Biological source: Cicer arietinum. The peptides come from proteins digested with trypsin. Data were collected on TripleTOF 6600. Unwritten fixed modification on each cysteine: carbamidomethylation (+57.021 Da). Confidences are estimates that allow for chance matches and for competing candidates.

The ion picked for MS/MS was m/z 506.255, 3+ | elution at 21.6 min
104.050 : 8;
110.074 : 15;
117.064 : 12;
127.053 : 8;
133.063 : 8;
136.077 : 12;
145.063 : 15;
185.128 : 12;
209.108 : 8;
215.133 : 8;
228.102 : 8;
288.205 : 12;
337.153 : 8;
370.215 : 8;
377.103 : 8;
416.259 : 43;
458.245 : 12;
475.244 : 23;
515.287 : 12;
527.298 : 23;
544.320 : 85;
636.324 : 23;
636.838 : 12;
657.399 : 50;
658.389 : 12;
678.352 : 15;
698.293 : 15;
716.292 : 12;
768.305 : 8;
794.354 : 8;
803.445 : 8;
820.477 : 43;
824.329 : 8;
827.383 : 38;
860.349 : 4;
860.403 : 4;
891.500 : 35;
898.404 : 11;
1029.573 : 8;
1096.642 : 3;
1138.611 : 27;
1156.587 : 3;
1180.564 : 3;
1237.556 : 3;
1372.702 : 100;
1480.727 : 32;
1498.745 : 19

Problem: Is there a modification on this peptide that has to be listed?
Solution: No, there is none to report.

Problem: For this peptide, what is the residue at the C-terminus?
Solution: R (arginine).

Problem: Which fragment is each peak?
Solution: 288.205: y2; 416.259: y3; 544.320: y4; 657.399: y5; 820.477: y6; 891.500: y7; 636.324: y10²⁺; 1372.702: y11; 145.063: b2; 860.349: b8; 527.298: y4-NH3; 803.445: y6-NH3; 228.102: b3-H2O; 117.064: a2; 110.074: imm H; 136.077: imm Y

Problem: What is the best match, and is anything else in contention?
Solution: GSTDQHAYIQQLR
Confidence in the match: 0.99

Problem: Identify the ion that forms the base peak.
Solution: It is y11 at m/z 1372.702: the last 11 residues (TDQHAYIQQLR), charge 1+.

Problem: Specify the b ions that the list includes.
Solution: b2 and b8.

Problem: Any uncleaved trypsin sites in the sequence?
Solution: Zero.

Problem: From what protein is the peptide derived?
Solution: Glucose-6-phosphate isomerase (LOC101497574, A0A1S2XJU8), residues 417 to 429.